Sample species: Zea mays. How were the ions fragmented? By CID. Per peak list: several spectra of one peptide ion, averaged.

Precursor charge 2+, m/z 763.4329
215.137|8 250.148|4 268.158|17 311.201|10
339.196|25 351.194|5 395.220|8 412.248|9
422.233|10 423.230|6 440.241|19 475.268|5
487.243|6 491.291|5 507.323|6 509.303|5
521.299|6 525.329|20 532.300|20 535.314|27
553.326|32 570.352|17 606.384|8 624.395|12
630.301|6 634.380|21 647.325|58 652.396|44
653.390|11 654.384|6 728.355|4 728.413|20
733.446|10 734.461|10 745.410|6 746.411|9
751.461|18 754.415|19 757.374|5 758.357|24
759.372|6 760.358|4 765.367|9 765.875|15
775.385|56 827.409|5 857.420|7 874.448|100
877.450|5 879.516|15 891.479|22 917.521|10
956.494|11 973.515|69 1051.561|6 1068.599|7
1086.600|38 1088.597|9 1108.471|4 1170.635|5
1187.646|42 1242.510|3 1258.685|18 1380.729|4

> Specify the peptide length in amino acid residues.
Its length is 15 residues.

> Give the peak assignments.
{"y5": 532.300, "y6": 647.325, "y7": 775.385, "y8": 874.448, "y9": 973.515, "y10": 1086.600, "y11": 1187.646, "y12": 1258.685, "b3": 268.158, "b4": 339.196, "b5": 440.241, "b6": 553.326, "b7": 652.396, "b8": 751.461, "b9": 879.516, "b11": 1051.561, "y6-NH3": 630.301, "y7-H2O": 757.374, "y7-NH3": 758.357, "y8-NH3": 857.420, "y9-NH3": 956.494, "y10-H2O": 1068.599, "b3-H2O": 250.148, "b5-H2O": 422.233, "b6-H2O": 535.314, "b7-H2O": 634.380, "b8-H2O": 733.446, "a4": 311.201, "a5": 412.248, "a6": 525.329, "a7": 624.395, "precursor-H2O++": 754.415, "internal-TL": 215.137, "b5-H2O M+1": 423.230, "b7 M+1": 653.390, "b7 M+2": 654.384, "y7-NH3 M+1": 759.372}

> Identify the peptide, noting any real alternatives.
GPLATLVVQN[+0.9840]GTLNK (confidence 0.98)

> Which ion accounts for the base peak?
m/z 874.448 is due to y8, that is, the last 8 residues (VQNGTLNK), charge 1+.

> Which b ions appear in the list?
b3, b4, b5, b6, b7, b8, b9 and b11.

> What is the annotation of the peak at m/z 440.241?
The ion at m/z 440.241 is b5, corresponding to the first 5 residues (GPLAT), charge 1+.